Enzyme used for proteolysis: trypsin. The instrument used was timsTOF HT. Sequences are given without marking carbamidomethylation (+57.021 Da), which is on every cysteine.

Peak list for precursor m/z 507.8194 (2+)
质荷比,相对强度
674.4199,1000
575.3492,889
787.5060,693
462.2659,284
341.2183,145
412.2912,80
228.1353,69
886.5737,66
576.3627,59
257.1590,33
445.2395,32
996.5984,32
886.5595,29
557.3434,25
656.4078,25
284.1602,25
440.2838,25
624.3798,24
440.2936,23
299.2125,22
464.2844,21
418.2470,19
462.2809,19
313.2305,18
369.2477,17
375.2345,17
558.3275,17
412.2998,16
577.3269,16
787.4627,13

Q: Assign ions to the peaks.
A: y6 at 674.4199, y5 at 575.3492, y7 at 787.5060, y4 at 462.2659, b4 at 341.2183, a5 at 412.2912, b3 at 228.1353, y8 at 886.5737, y2-NH3 at 257.1590, y4-NH3 at 445.2395, y5-H2O at 557.3434, y6-H2O at 656.4078, b5 at 440.2838, y3 at 375.2345, y5-NH3 at 558.3275

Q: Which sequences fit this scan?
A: GAVLVLSTVR, 99%

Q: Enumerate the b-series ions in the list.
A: b3, b4 and b5.

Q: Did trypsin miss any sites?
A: No missed sites.

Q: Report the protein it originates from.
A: Uncharacterized protein (A0A6M4B7A8, Pseudomonas phage), residues 52 to 61.